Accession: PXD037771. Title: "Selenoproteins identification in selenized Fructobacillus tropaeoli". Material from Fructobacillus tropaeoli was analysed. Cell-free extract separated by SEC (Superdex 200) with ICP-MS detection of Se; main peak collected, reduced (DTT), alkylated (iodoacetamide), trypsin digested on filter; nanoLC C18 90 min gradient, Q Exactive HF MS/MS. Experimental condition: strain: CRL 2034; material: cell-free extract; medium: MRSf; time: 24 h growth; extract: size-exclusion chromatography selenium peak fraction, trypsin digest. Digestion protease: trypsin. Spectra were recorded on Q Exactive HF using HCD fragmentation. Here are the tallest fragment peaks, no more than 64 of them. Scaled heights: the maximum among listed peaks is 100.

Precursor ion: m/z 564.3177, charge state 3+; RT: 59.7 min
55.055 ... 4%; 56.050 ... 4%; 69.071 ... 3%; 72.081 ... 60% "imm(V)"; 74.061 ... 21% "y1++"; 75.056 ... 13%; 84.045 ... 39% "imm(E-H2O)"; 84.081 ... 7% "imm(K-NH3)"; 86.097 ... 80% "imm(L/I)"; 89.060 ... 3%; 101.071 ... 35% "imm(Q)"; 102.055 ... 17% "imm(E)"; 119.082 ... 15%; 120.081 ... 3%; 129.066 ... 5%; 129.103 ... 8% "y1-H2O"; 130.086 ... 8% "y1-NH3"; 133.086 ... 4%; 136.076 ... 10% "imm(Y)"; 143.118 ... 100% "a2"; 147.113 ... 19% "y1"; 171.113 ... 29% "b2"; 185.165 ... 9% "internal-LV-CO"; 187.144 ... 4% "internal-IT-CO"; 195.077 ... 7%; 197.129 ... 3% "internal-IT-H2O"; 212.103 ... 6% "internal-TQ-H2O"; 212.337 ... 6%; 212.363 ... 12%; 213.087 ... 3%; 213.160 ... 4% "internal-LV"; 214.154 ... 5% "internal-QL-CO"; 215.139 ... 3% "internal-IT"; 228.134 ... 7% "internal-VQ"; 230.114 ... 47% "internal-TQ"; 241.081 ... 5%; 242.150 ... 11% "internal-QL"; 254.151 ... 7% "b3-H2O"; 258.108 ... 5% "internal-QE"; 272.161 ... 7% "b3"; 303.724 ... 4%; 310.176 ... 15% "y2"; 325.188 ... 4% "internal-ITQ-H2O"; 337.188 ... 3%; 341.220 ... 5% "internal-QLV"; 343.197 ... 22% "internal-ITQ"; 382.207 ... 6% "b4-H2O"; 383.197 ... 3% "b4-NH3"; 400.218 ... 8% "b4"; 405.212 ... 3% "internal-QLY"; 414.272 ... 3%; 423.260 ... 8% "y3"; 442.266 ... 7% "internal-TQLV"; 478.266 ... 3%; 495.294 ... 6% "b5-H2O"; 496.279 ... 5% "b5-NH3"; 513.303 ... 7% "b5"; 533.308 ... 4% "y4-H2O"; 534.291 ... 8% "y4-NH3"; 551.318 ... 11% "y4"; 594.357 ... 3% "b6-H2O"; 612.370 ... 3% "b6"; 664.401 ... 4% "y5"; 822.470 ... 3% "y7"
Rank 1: GITQLVQEGTIQLYK - confident, 99%
PTMs: none; Molecular formula: C76H127N19O24; Error: +0.7 ppm; Explained intensity: 87%; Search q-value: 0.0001